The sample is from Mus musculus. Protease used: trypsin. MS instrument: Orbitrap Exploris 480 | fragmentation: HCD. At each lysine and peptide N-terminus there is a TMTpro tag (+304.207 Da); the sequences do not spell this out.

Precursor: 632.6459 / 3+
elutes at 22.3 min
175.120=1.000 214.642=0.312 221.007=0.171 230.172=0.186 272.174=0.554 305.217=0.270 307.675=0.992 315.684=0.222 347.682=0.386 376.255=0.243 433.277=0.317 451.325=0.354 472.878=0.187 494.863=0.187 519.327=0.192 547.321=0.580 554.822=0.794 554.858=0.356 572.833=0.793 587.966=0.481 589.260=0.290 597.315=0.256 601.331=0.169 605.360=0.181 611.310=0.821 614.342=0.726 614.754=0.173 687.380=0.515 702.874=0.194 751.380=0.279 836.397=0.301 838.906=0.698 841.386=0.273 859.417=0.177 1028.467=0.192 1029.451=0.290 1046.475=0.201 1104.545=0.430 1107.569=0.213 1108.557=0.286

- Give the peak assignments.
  {"175.120": "y1", "272.174": "y2", "214.642": "y3^2+", "614.342": "y5", "307.675": "y5^2+", "1046.475": "y9", "376.255": "b1", "433.277": "b2", "547.321": "b3", "751.380": "b5", "597.315": "y5-17", "841.386": "y7-17", "1028.467": "y9-18", "1029.451": "y9-17", "687.380": "b5-64", "519.327": "a3", "611.310": "p-64^3+", "305.217": "cleaved tag"}

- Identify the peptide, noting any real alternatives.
  AGNM(ox)GVGMEDGERPR
Certainty: almost certain, 99%
Close rivals: -

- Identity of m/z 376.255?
  m/z 376.255 is b1: the first residue (A), charge 1+.

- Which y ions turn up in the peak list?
  y1, y2, y3, y5 and y9.

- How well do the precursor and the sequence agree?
  Since the calculated m/z is 632.6390, the error works out to +11.0 ppm.